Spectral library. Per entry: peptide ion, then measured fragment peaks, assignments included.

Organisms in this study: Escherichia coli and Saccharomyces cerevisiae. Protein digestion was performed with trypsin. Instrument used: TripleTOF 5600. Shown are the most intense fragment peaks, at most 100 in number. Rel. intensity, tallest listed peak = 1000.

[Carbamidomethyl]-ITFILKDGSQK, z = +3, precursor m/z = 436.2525
120.0820 30 "immonium F"
129.1020 219 "y1-H2O"
143.1170 618 "a1"
147.1160 35
199.1450 89
199.1780 20
221.1280 307 "TF-CO internal"
221.1450 47
227.1420 109
231.1150 21
233.1240 41
233.1390 21
233.1650 156 "FI-CO internal"
240.1340 35
242.1910 84
244.1630 136 "a2"
249.1250 241 "TF internal"
254.1490 113 "b2-H2O"
258.1460 78 "y2-NH3"
261.1250 74
261.1610 111 "FI internal"
272.1570 143 "b2"
275.1670 31 "y2"
323.1670 25 "y6-NH3 2+"
331.6790 70 "y6 2+"
331.6920 38
344.2030 45
357.2040 27
362.2050 236 "y3"
374.2190 66
374.2470 28
388.1850 50
401.2180 380 "b3-H2O"
415.2320 21
419.2250 423 "b3"
421.2390 79
430.2490 57 "p-H2O 3+"
444.7630 166 "b7 2+"
451.2240 22
451.3120 22
469.2780 29
475.3020 57
488.2410 23
488.2810 22
498.2380 29
499.2150 42
501.2770 21
504.3170 22 "a4"
516.2510 126 "y5-H2O"
517.2140 35
518.2930 609 "y9 2+"
518.8030 88
532.3090 100 "b4"
532.3280 106
534.2520 944 "y5"
568.8180 1000 "y10 2+"
573.8100 95
609.2960 24
617.3710 36
621.3940 30
626.3280 25
629.3170 24
629.3460 24
631.3950 29
644.3200 58
644.3420 25 "y6-H2O"
645.4060 48 "b5"
646.2760 24
662.3380 216 "y6"
662.3610 333
718.4230 35
739.3900 29
740.4160 29
757.4140 50 "y7-H2O"
757.4460 72
775.4350 643 "y7"
775.5040 25
776.4120 26
870.5130 33 "b7-H2O"
871.3140 29
871.4790 53 "b7-NH3"
888.5130 195 "b7"
888.5400 133
900.5180 26
990.5150 34
1008.5790 20
1017.5810 32 "y9-H2O"
1031.4520 21
1031.5530 27
1118.6200 64 "y10-H2O"
1118.6600 28
1148.6290 240
1177.7300 22
1261.7729 75
1302.6660 25
1306.5950 53
1339.8850 30
1549.7040 36
1549.8340 24
1703.1490 37
Confidence in the match: 85%

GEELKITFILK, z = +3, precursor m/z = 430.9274
120.0940 97
130.0880 65 "y1-NH3"
147.1170 107
159.0750 232 "a2"
215.1440 116
221.1240 103
242.1880 139 "y2-H2O"
249.1260 244 "TF internal"
257.2020 175
260.2040 320
261.1700 100
281.1300 208
311.2060 72 "y5 2+"
315.2370 72
316.1100 216 "b3"
320.9250 72
344.2000 87 "ITF-H2O internal"
353.2310 73
362.2110 185 "ITF internal"
373.1400 223
373.2850 483 "y3"
424.9390 152
462.3060 78
466.3100 272
484.3170 50 "ELKI internal"
520.3450 554 "y4"
548.2750 40
549.3390 40
552.3860 40
557.1130 41
557.3200 81
569.4240 41
570.3600 41
575.3930 82
577.3420 205
579.4180 82
583.3280 41
585.3880 82
588.4170 54
591.1720 41
595.3500 124
596.0200 41
601.3170 41
603.3980 166 "y5-H2O"
607.4080 42
608.8980 42
611.3380 42
613.3490 83
617.3780 83 "y10 2+"
617.6410 42
621.2450 42
621.4020 1000 "y5"
622.3150 42
642.3920 42
652.3950 42
655.4050 42
670.3820 213 "b6"
673.4170 43
686.6270 43
688.4180 43
696.4010 302
706.2600 43
714.4370 174
716.4520 44
734.4900 917 "y6"
736.1290 44
742.4290 44
744.4910 44
771.4250 253 "b7"
781.5750 45
800.4580 45
803.8150 45
809.4750 45
824.5120 66
825.2000 46
843.4610 92
845.5200 46
846.5790 46
859.3800 75
859.5450 136
861.5890 150
862.5850 278 "y7"
880.4650 47
900.5000 70 "b8-H2O"
918.4890 95 "b8"
925.5810 47
929.5950 47
931.6270 48
938.5660 48
959.5720 48
975.6380 48
1013.5530 49 "b9-H2O"
1059.6479 50
1086.6940 403 "y9-H2O"
1087.6400 50
1096.5291 51
1104.7100 962 "y9"
1128.4390 166
1290.7440 93
1618.5330 141
Confidence in the match: 99%